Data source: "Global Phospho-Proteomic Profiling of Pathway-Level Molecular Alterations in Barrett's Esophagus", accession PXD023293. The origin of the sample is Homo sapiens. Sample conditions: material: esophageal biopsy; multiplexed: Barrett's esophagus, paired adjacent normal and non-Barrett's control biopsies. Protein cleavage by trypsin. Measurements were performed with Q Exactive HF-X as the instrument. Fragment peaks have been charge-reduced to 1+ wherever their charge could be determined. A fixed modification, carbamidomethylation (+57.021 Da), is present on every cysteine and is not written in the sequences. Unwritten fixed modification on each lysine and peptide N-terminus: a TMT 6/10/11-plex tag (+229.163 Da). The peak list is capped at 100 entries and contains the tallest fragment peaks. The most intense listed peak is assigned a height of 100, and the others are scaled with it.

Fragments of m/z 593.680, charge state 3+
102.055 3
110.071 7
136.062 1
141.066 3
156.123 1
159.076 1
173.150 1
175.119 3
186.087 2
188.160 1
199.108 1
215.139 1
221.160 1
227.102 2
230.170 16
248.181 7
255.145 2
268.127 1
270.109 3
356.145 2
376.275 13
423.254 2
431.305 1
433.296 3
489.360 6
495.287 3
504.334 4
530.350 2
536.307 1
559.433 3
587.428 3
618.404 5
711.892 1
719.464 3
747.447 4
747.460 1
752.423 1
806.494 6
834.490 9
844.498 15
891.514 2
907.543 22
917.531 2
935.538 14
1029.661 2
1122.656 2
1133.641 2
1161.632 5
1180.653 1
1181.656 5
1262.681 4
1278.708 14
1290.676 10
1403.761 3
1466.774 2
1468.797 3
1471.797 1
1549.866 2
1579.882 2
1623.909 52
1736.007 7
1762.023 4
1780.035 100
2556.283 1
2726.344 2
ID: KCSTPEEIK
Est. probability: 99%
PTMs: only the fixed ones | Backbone bonds with an ion: 8 of 8 | Organism: Homo sapiens | Observed mass: 1778.018 Da | Residues the ladder does not order: none
Explained peaks: [(376.275, "y1+"), (489.360, "y2+"), (618.404, "y3+"), (747.447, "y4+"), (844.498, "y5+"), (587.428, "b1+"), (747.460, "b2+"), (834.490, "b3+"), (935.538, "b4+"), (1161.632, "b6+"), (1290.676, "b7+"), (1403.761, "b8+"), (917.531, "b4-H2O+"), (559.433, "a1+"), (719.464, "a2+"), (806.494, "a3+"), (907.543, "a4+"), (1133.641, "a6+"), (1262.681, "a7+"), (356.145, "internal PEE"), (102.055, "Imm-E"), (230.170, "cleaved tag")]